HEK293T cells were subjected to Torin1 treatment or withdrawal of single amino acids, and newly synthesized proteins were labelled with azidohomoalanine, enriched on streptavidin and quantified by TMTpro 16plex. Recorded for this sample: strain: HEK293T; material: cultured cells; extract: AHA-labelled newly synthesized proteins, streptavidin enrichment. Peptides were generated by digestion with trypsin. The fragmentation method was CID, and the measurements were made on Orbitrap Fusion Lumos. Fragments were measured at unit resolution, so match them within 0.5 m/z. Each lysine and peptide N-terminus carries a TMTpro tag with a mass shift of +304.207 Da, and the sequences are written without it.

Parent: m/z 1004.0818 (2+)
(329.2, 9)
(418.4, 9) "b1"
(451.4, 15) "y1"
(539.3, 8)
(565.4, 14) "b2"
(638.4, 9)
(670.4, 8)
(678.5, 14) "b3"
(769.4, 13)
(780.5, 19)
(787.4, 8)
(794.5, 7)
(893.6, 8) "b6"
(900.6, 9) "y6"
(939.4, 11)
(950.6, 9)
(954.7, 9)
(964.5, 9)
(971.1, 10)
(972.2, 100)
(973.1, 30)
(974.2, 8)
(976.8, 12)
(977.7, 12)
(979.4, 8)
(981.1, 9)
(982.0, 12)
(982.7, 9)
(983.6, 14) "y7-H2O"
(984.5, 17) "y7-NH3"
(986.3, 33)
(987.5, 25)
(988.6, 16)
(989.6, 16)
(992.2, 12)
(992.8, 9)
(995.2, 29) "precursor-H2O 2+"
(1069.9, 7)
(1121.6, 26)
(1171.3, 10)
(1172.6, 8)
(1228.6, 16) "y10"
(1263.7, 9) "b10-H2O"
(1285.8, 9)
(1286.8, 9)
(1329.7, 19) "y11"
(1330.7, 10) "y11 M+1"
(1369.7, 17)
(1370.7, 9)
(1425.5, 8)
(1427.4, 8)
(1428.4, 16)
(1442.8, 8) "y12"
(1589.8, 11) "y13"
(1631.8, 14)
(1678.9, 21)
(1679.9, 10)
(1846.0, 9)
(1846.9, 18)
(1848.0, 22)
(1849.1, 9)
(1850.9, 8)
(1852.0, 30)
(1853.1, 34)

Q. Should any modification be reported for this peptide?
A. No, there is none to report.

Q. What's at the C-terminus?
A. Lysine, K.

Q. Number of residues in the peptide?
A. Peptide length = 14 residues.

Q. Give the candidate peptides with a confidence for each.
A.
* LFITGGITSSSTSK, probability 99%

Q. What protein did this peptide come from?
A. Kelch-like protein 15 (KLHL15, Q96M94), residues 428 to 441.

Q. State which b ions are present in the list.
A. b1, b2, b3 and b6.

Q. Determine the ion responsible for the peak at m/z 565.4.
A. Ion b2 is the peak at m/z 565.4: the first 2 residues (LF), charge 1+.